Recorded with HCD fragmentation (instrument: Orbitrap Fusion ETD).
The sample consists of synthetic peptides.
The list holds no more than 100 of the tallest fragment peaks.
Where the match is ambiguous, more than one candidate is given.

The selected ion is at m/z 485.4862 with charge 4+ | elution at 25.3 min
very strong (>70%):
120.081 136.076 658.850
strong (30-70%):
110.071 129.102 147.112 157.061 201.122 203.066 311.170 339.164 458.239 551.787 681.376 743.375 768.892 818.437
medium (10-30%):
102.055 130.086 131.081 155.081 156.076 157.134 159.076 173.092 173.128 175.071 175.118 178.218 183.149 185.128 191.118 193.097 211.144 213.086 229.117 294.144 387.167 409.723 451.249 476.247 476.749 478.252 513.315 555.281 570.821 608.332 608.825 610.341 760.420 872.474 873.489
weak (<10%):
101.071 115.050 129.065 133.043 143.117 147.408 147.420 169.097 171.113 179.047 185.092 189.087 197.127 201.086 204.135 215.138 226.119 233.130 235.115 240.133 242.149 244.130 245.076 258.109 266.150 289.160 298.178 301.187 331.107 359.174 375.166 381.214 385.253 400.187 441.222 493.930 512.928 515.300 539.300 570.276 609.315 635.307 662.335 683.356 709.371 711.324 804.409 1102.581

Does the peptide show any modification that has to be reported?
No modifications to list.

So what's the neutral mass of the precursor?
1937.916 Da, calculated as (m/z − 1.00728) × 4.

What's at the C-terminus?
R = arginine.

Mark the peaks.
175.118 y1, 289.160 y2, 539.300 y4, 610.341 y5, 681.376 y6, 818.437 y7, 409.723 y7++, 478.252 y8++, 1102.581 y9, 551.787 y9++, 608.332 y10++, 658.850 y11++, 493.930 y12+++, 768.892 y13++, 512.928 y13+++, 804.409 y14++, 203.066 b2, 175.071 a2, 258.109 internal-EAG, 102.055 imm E, 110.071 imm H, 120.081 imm F, 136.076 imm Y, 608.825 y10++ isotope

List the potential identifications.
SDEAGYTIFHHAALHNR (prob. 99%)

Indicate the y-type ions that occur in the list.
y1, y2, y4, y5, y6, y7, y8, y9, y10, y11, y12, y13 and y14.